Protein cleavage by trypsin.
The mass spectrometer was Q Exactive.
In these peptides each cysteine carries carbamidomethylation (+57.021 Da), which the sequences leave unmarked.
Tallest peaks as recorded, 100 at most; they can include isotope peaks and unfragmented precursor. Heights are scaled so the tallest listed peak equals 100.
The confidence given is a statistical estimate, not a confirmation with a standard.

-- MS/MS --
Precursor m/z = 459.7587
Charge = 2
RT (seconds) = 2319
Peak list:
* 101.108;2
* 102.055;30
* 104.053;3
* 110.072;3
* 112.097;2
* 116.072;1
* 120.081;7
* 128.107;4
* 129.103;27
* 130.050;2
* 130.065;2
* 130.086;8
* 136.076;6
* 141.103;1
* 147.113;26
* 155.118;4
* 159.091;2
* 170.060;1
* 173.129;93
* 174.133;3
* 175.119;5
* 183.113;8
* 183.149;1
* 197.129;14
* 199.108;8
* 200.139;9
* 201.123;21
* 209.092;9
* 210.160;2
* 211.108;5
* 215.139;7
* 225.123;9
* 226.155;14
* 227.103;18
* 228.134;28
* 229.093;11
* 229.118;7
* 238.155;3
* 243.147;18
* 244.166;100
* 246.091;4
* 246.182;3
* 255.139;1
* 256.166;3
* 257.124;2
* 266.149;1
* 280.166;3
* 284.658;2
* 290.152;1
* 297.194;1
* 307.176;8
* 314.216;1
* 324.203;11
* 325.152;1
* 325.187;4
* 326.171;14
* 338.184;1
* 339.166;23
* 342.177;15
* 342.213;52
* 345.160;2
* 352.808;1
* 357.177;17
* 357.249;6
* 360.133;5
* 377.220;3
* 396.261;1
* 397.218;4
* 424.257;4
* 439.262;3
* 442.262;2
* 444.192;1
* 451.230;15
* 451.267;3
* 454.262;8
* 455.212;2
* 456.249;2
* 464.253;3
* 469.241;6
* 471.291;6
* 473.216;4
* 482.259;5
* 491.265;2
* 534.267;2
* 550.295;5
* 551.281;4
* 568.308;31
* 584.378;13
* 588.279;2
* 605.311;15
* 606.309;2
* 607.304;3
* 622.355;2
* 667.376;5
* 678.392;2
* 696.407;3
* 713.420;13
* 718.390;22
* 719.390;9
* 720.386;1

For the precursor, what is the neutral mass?
The neutral mass is 917.503 Da, from (m/z − 1.00728) × 2.

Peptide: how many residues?
Residues: 8.

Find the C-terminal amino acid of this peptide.
Lysine (K).

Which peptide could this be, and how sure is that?
1. SLLNNMVK: confident, 99%

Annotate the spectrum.
y1 147.113, y2 246.182, y3 377.220, y4 491.265, y5 605.311, y6 718.390, b2 201.123, y1-H2O 129.103, y1-NH3 130.086, y5-NH3 588.279, b2-H2O 183.113, a2 173.129, int. LNN 342.177, int. NMV 345.160, int. NNM 360.133, int. LNNM 473.216, immonium K 101.108, immonium M 104.053, a2 13C 174.133, y5 13C 606.309, y6 13C 719.390, y6 13C2 720.386
Likely interfering peptide: NKVPEVELNIPK (3+), giving b2 243.147, y2 244.166, b3 342.213, y3 357.249, y4 471.291, b5 568.308, y5 584.378, b6 667.376, y6 713.420